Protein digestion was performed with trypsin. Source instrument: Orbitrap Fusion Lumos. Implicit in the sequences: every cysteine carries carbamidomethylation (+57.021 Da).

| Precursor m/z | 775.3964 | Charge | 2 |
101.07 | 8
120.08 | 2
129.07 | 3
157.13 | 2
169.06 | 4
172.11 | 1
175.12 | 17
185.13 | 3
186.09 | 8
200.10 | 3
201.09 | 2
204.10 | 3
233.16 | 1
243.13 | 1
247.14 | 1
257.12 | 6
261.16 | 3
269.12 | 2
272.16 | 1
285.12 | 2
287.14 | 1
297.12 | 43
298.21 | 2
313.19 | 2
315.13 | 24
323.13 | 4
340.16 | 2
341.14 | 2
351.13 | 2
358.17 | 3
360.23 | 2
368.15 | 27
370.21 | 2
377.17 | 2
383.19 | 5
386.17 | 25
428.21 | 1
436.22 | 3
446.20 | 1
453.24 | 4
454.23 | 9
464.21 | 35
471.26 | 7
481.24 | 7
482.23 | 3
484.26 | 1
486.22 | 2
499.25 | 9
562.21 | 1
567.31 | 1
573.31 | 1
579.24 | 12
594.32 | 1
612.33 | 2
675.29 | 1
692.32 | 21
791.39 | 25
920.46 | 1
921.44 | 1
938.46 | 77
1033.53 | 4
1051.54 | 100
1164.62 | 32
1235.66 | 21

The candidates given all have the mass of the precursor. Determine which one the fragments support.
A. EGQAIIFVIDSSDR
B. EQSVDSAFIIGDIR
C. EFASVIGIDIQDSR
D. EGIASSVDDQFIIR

Answer: A

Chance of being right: 0.99
Peaks accounted for: 101.07: immonium Q; 120.08: immonium F; 157.13: internal-AI-28; 169.06: b2-18; 172.11: internal-QA-28; 175.12: y1; 185.13: internal-AI; 186.09: internal-GQ; 200.10: internal-QA; 233.16: internal-IF-28; 247.14: internal-FV; 257.12: internal-GQA; 261.16: internal-IF; 287.14: a3; 297.12: b3-18; 298.21: internal-AII; 313.19: internal-QAI; 315.13: b3; 358.17: a4; 360.23: internal-IFV; 368.15: b4-18; 377.17: y3; 386.17: b4; 446.20: y4-18; 464.21: y4; 471.26: a5; 481.24: b5-18; 482.23: b5-17; 499.25: b5; 562.21: y5-17; 579.24: y5; 594.32: b6-18; 612.33: b6; 675.29: y6-17; 692.32: y6; 791.39: y7; 938.46: y8; 1033.53: y9-18; 1051.54: y9; 1164.62: y10; 1235.66: y11